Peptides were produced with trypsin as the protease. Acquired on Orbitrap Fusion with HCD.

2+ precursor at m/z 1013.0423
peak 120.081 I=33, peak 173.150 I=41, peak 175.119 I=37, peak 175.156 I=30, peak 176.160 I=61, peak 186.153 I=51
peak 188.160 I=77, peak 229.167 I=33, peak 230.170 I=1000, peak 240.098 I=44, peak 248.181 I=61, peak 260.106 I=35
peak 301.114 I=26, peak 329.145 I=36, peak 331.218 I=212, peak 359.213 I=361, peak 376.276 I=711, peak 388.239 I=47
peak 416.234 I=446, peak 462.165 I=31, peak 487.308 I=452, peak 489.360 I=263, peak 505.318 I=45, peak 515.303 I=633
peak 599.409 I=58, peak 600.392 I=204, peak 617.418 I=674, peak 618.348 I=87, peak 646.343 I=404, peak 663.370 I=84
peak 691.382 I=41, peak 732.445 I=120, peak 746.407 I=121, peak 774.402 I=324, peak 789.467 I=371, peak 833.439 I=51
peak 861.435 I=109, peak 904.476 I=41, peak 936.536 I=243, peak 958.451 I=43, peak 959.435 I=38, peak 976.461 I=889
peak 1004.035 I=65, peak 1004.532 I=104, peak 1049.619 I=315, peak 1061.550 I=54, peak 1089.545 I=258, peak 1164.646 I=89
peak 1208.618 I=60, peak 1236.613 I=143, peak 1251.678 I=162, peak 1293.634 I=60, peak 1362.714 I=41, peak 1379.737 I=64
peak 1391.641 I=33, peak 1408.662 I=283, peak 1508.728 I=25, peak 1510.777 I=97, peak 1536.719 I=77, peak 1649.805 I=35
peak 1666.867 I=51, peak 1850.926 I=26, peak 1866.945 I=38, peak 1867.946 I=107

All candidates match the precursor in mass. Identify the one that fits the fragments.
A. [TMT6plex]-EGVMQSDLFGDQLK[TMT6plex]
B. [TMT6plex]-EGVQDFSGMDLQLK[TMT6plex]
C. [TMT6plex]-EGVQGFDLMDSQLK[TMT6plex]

Option: A; peptide: [TMT6plex]-EGVMQSDLFGDQLK[TMT6plex]. The number of matched b and y ions is 25 for A, 11 for B and 11 for C.

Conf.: 99%
Labelled peaks: 120.081 F immonium, 230.170 intact tag, 260.106 internal MQ, 301.114 internal GDQ, 331.218 a1, 359.213 b1, 376.276 y1, 388.239 a2, 416.234 b2, 462.165 internal MQSD, 487.308 a3, 489.360 y2, 515.303 b3, 599.409 y3-H2O, 600.392 y3-NH3, 617.418 y3, 618.348 a4, 646.343 b4, 732.445 y4, 746.407 a5, 774.402 b5, 789.467 y5, 833.439 a6, 861.435 b6, 936.536 y6, 958.451 b7-H2O, 959.435 b7-NH3, 976.461 b7, 1004.035 p-H2O++, 1004.532 p-NH3++, 1049.619 y7, 1061.550 a8, 1089.545 b8, 1164.646 y8, 1208.618 a9, 1236.613 b9, 1251.678 y9, 1293.634 b10, 1362.714 y10-NH3, 1379.737 y10, 1391.641 b11-NH3, 1408.662 b11, 1508.728 a12, 1510.777 y11, 1536.719 b12, 1649.805 b13, 1666.867 y13